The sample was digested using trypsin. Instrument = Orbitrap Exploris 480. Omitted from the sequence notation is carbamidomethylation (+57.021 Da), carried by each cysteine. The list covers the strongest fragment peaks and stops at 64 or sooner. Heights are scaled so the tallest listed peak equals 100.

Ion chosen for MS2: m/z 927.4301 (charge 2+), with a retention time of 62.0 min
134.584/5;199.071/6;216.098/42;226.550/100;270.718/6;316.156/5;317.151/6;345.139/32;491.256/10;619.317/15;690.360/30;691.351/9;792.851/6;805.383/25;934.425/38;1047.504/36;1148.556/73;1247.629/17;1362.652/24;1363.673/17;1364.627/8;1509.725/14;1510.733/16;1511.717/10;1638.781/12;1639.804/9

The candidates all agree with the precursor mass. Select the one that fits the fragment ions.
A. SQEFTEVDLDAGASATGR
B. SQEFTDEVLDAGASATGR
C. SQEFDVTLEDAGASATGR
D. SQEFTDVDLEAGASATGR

The answer is C. A count of matched b and y ions gives 9 for A, 9 for B, 13 for C and 9 for D.

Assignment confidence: confident, 99%
What each peak is: 199.071: b2-NH3 | 216.098: b2 | 316.156: y3-NH3 | 317.151: a3 | 345.139: b3 | 491.256: y5 | 619.317: y7 | 690.360: y8 | 805.383: y9 | 934.425: y10 | 1047.504: y11 | 1148.556: y12 | 1247.629: y13 | 1362.652: y14 | 1509.725: y15 | 1510.733: y15 13C | 1638.781: y16